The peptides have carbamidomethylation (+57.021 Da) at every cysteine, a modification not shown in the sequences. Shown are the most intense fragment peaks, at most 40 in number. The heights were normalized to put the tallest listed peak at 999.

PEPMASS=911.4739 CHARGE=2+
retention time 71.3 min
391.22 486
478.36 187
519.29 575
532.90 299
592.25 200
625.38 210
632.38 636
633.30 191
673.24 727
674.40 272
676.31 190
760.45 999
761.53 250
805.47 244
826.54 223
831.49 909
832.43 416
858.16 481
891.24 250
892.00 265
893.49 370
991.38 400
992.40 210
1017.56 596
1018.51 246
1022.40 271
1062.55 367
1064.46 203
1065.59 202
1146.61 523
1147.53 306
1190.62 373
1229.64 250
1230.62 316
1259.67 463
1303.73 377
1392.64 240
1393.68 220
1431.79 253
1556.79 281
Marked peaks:
- 391.22: y3 +SER
- 519.29: y4 +Q
- 632.38: y5 +L
- 760.45: y6 +Q
- 831.49: y7 +A
- 1017.56: y8 +W
- 1146.61: y9 +E
- 1259.67: y10 +L
- 676.31: b7
- 805.47: b8 +E
- 991.38: b9 +W
- 1062.55: b10 +A
- 1190.62: b11 +Q
- 1303.73: b12 +L
- 1431.79: b13 +Q
- 633.30: y5 iso1
- 761.53: y6 iso1
- 832.43: y7 iso1
- 992.40: b9 iso1
- 1018.51: y8 iso1
- 1147.53: y9 iso1
Call: AGAISYLEWAQLQSER
Reliability: 0.99
Chemical formula: C81H124N22O26; Theoretical neutral mass: 1820.9057 Da; Mass error: +15.1 ppm; Explained intensity: 62%; Cleavages seen: 8 of 15; Observed mass: 1820.933 Da; Stretches of unproven order: A1-Y6, S14-R16

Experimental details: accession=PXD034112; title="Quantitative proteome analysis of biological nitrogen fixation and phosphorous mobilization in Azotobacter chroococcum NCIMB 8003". Cells washed in phosphate buffer, sonicated, proteins precipitated with 2D Clean-Up kit, resuspended in urea buffer; label-free LC-MS/MS on Orbitrap Fusion. Cleavage enzyme: trypsin. Acquired on Orbitrap Fusion with CID. Fragment m/z values are accurate only to about 0.5.